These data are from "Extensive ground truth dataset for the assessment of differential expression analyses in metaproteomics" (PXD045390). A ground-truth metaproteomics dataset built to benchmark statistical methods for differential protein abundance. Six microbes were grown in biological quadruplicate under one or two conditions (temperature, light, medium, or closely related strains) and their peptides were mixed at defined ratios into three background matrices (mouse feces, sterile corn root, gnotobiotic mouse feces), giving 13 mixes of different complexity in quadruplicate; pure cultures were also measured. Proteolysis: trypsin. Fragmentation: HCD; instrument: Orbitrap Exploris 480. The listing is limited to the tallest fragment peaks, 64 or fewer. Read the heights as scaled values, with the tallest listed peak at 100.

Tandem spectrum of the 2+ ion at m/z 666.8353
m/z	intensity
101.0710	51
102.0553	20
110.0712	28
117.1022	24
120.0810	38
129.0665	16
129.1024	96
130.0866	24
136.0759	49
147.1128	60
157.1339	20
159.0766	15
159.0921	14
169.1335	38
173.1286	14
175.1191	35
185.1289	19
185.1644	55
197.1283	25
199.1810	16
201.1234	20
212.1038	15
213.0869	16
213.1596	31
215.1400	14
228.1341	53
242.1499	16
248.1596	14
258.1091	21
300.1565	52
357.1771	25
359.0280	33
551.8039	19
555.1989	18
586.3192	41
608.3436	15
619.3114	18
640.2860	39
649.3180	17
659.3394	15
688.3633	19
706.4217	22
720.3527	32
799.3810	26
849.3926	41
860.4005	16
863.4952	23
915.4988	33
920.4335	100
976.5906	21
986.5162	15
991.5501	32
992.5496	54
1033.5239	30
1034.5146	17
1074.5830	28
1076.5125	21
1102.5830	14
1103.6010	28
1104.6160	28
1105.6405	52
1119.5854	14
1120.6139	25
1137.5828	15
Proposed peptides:
  ADIIAETSEIDR, high
PTMs: none
Mass error: -0.6 ppm
Matched intensity: 19%
Backbone bonds with an ion: 6 of 11
Measured neutral mass: 1331.656 Da
Specificity: one end was not made by the enzyme
Assigned peaks: 920.4335: y(8), 300.1565: b(3), 849.3926: y(7), 175.1191: y(1), 720.3527: y(6), 1033.5239: y(9), 102.0553: immonium E, 619.3114: y(5), 159.0766: a(2)